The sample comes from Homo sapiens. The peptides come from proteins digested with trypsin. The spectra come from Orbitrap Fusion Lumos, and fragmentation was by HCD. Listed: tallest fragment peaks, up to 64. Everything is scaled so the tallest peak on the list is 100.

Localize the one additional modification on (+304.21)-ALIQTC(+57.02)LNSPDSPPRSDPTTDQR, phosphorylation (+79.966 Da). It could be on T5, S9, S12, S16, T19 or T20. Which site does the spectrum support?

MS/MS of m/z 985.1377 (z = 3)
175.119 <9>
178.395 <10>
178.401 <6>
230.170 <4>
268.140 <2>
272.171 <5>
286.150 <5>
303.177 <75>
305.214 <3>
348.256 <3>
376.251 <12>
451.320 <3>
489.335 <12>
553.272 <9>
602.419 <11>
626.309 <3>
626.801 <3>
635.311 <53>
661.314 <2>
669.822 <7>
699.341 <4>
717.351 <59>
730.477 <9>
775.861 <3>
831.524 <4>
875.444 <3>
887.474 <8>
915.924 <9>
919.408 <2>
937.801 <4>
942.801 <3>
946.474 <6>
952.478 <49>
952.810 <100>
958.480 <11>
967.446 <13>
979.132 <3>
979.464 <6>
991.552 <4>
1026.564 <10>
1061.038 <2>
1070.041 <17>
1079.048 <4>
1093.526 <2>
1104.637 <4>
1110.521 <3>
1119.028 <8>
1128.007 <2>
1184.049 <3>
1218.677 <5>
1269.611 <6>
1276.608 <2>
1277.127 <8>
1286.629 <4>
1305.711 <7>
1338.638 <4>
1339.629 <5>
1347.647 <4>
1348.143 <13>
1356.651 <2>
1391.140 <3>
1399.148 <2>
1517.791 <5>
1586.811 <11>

The site is S12: (+304.21)-ALIQTC(+57.02)LNSPDS(+79.97)PPRSDPTTDQR. The ion evidence from b9 at 1305.711 and b11 at 1517.791 matches a modified S12 and not a modification on S9. The observation of y11 2+ at 635.311, y8 at 919.408 and y11 at 1269.611 is consistent with S12 and inconsistent with S16. Fits S12, not T5: b8 at 1218.677, b9 at 1305.711 and b11 at 1517.791.

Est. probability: 99%
Peak annotations: y1 at 175.12, y2-NH3 at 286.15, y2 at 303.18, tag ion at 305.21, a1 at 348.26, b1 at 376.25, b2 at 489.34, PPRSD internal at 553.27, b3 at 602.42, y11-H2O 2+ at 626.31, y11-NH3 2+ at 626.80, y11 2+ at 635.31, y12-H3PO4 2+ at 669.82, y6-H2O at 699.34, y6 at 717.35, b4 at 730.48, y14-H3PO4 2+ at 775.86, b5 at 831.52, y8 at 919.41, prec-H3PO4 3+ at 952.48, prec-H3PO4 3+ iso1 at 952.81, prec-H2O 3+ at 979.13, prec-NH3 3+ at 979.46, b6 at 991.55, b17-H3PO4 2+ at 1070.04, b7 at 1104.64, b17-NH3 2+ at 1110.52, b17 2+ at 1119.03, y21-H3PO4 2+ at 1184.05, b8 at 1218.68, y11 at 1269.61, b21-H3PO4 2+ at 1277.13, b9 at 1305.71, y12-H3PO4 at 1338.64, b11 at 1517.79, b12-H3PO4 at 1586.81